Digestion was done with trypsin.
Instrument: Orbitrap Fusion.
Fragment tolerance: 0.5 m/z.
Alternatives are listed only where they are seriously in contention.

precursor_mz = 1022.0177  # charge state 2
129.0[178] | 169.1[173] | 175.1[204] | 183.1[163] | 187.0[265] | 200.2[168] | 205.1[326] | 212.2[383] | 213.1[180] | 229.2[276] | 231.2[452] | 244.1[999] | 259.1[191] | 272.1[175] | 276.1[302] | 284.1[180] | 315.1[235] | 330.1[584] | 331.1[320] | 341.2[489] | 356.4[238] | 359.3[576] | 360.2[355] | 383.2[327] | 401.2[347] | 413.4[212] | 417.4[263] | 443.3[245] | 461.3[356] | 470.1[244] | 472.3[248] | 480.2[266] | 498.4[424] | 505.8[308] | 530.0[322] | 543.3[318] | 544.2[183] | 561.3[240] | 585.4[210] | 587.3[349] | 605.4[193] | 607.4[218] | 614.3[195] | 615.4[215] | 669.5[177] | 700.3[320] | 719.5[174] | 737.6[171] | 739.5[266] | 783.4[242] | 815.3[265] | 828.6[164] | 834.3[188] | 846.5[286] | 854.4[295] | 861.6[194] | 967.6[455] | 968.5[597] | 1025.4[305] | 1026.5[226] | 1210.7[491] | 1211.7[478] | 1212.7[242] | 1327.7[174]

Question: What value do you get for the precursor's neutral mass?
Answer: 2042.021 Da, the result of (m/z minus 1.00728) times 2.

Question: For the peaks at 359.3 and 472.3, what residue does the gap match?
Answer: Between the peaks lies a gap of 113.0, matching leucine or isoleucine (L/I), for which the residue mass is 113.1.

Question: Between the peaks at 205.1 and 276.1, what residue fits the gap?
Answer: A gap of 71.0 fits alanine (A), residue mass 71.0.

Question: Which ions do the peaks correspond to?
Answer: 244.1 (y2 +PK); 359.3 (y3 +D); 472.3 (y4 +L); 543.3 (y5 +A); 614.3 (y6 +A); 1210.7 (y12); 205.1 (b2 +FG); 276.1 (b3 +A); 605.4 (b6 +TEV); 129.0 (y1-H2O); 187.0 (b2-H2O); 259.1 (b3-NH3); 587.3 (b6-H2O); 700.3 (b7-H2O); 815.3 (b8-H2O)

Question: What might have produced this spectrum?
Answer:
  FGATEVLDPAVDDVAALDPK, probability 99%